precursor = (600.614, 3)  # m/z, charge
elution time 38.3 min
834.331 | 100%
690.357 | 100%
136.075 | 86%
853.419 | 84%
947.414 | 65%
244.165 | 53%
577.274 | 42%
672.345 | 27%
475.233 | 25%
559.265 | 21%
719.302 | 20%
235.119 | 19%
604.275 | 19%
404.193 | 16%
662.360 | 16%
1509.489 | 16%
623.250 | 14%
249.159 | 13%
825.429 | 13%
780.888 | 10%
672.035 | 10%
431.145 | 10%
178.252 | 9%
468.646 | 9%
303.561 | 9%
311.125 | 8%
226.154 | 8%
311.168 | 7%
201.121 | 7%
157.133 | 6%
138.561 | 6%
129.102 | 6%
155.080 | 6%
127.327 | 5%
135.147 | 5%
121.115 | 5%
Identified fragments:
y2 +PK	244.165
y3 +C(cam)	404.193
y4 +A	475.233
y5 +E	604.275
y6 +D	719.302
y7 +D	834.331
y8 +L	947.414
b2 +HP	235.119
b5 +NVE	577.274
b6 +I	690.357
b7 +Y	853.419
y1-H2O	129.102
y2-H2O	226.154
b5-H2O	559.265
b6-H2O	672.345
a6	662.360
a7	825.429
imm. Y	136.075
Top candidate: HPNVEIYLDDEAC(cam)PK
How sure: 99%
Could also be: -
PTMs: carbamidomethylation on C13; Monoisotopic mass: 1798.8196 Da; Backbone bonds with an ion: 10 of 14; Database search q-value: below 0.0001; Source protein: Glucosamine-6-phosphate deaminase (nagB, P65512); Position in protein: 227-241; Taxon: Staphylococcus aureus; Neutral mass: 1798.820 Da

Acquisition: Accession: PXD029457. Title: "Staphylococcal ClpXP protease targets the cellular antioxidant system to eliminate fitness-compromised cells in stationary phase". The sample was taken from Staphylococcus aureus. Proteolytic enzyme: trypsin. Which instrument? Orbitrap Fusion Lumos.